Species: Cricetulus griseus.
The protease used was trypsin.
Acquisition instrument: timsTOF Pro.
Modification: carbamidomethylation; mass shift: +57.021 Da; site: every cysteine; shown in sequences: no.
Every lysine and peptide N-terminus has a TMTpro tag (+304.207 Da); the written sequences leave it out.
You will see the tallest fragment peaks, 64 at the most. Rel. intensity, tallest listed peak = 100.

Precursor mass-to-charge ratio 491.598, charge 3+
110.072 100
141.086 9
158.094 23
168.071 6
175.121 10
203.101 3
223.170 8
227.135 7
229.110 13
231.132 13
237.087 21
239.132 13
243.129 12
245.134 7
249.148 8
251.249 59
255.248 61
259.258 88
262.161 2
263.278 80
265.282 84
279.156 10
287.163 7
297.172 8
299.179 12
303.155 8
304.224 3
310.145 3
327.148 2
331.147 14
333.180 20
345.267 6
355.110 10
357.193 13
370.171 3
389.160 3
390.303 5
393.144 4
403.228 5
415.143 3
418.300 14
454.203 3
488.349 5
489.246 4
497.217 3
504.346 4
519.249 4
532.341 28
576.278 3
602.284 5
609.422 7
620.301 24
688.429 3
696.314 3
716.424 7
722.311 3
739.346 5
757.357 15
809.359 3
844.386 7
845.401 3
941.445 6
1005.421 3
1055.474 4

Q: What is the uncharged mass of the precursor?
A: Take the m/z, subtract 1.00728, multiply what remains by 3, and you get 1471.772 Da.

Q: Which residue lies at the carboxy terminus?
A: Arginine, R.

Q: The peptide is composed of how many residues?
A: A total of 10 residues.

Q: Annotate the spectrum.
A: 175.121 (y_1 +R), 519.249 (y_4 +QES), 620.301 (y_5 +T), 757.357 (y_6 +H), 844.386 (y_7 +S), 941.445 (y_8 +P), 1055.474 (y_9 +N), 418.300 (b_1 +I), 532.341 (b_2 +N), 716.424 (b_4 +PS), 158.094 (y_1-NH3), 602.284 (y_5-H2O), 739.346 (y_6-H2O), 370.171 (y_6-H2O++), 390.303 (a_1), 504.346 (a_2), 688.429 (a_4), 454.203 (internal SHTQ), 110.072 (Imm-H)

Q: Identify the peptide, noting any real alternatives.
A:
#1 INPSHTQESR (very strong)

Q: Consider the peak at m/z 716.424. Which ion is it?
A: For m/z 716.424, the assignment is b_4: the first 4 residues (INPS), charge 1+.

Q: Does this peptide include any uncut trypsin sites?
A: No site was missed.

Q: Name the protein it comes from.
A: Interleukin-6 receptor subunit beta (Il6st, G3HHX0), residues 331 to 340.